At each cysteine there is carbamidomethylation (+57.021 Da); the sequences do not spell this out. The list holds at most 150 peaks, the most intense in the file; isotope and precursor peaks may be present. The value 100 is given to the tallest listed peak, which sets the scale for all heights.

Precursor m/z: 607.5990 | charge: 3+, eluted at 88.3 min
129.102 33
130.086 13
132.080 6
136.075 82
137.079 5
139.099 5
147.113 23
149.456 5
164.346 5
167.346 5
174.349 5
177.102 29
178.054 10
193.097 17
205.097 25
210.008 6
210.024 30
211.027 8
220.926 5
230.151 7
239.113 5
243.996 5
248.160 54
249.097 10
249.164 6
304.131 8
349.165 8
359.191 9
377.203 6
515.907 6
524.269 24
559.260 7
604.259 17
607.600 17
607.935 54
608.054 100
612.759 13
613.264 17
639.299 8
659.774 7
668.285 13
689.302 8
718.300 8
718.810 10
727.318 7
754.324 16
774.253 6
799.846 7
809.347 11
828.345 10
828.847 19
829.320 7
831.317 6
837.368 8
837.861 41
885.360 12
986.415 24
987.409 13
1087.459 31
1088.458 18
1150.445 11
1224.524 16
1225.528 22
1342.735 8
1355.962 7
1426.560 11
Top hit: FGYTQHTTMDDFETK
Confidence: near certain
PTMs: none
Formula: C80H113N19O28S
Bond coverage: 13 of 14
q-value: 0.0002
Neutral mass: 1819.775 Da
Residues the ladder does not order: T4-Q5
Peak labels: 136.075 is imm. Y; 248.160 is y2; 129.102 is y1-H2O; 1087.459 is y9; 177.102 is a2; 205.097 is b2; 986.415 is y8; 524.269 is y4; 147.113 is y1; 1225.528 is y10 M+1; 828.847 is b14-H2O²⁺; 1088.458 is y9 M+1; 604.259 is y10-NH3²⁺; 607.600 is prec³⁺; 613.264 is y10²⁺ M+1; 1224.524 is y10; 754.324 is y6; 612.759 is y10²⁺; 668.285 is y11-NH3²⁺; 130.086 is y1-NH3; 885.360 is y7; 1426.560 is b12-H2O; 828.345 is y14-H2O²⁺; 718.810 is y12-NH3²⁺; 359.191 is y3-H2O; 718.300 is y12-H2O²⁺; 639.299 is y5; 837.368 is y14²⁺; 230.151 is y2-H2O; 829.320 is b14-NH3²⁺; 799.846 is y13-H2O²⁺; 727.318 is y12²⁺; 377.203 is y3; 249.164 is y2 M+1; 137.079 is imm. Y M+1; 239.113 is internal-HT

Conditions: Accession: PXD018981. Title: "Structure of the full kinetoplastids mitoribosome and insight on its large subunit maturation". The study covers Leishmania tarentolae and Trypanosoma cruzi cruzi. The proteins underwent trypsin digestion. Measured on Q Exactive.